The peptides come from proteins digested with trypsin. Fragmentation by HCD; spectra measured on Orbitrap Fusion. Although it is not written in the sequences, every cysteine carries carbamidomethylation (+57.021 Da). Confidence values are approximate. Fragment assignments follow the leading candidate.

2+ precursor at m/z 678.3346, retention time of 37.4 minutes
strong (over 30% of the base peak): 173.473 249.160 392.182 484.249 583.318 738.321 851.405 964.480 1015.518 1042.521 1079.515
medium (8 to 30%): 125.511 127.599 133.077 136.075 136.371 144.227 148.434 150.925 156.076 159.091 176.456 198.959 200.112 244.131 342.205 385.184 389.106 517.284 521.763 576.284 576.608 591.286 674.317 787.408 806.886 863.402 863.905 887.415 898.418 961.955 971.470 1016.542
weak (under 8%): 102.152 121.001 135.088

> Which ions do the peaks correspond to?
591.286 = y5 | 738.321 = y6 | 851.405 = y7 | 964.480 = y8 | 1079.515 = y9 | 392.182 = b3 | 787.408 = y7-CH4SO | 1015.518 = y9-CH4SO | 249.160 = a2 | 342.205 = int. LDL | 136.075 = imm. Y

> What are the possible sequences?
YLDLIM[+15.9949]NNSTR 0.99